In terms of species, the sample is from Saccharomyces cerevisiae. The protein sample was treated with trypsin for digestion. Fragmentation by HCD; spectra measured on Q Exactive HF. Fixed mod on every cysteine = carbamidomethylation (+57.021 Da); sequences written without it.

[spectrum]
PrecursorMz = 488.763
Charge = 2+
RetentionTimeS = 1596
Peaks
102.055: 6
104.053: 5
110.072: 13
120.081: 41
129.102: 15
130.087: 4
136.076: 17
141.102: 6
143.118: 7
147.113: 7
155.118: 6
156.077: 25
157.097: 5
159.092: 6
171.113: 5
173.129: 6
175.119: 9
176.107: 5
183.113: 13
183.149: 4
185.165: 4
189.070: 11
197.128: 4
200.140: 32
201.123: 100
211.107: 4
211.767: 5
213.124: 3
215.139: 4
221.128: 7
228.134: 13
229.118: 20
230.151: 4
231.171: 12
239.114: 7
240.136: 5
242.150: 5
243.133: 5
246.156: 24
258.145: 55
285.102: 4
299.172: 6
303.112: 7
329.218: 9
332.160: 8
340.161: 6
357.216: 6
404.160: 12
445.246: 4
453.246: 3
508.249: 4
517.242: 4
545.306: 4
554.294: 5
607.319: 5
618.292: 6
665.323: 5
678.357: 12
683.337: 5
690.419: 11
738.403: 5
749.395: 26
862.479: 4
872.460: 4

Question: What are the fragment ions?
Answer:
120.081	imm F
175.119	y1+
200.140	a2+
211.107	b2-NH3+
228.134	b2+
242.150	internal AAV
246.156	y2+
299.172	b3+
508.249	y4+
607.319	y5+
678.357	y6+
749.395	y7+
862.479	y8+

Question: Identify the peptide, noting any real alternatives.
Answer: NLAAVFDAR (99%)

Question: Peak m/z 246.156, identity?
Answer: mz=246.156; ion=y2+; description=the last 2 residues (AR), charge 1+

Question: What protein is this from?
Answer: Elongation factor 1-gamma 2 (TEF4, P36008), residues 135 to 143.

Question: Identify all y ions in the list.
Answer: y1, y2, y4, y5, y6, y7 and y8.

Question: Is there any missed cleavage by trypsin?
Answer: No missed cleavages.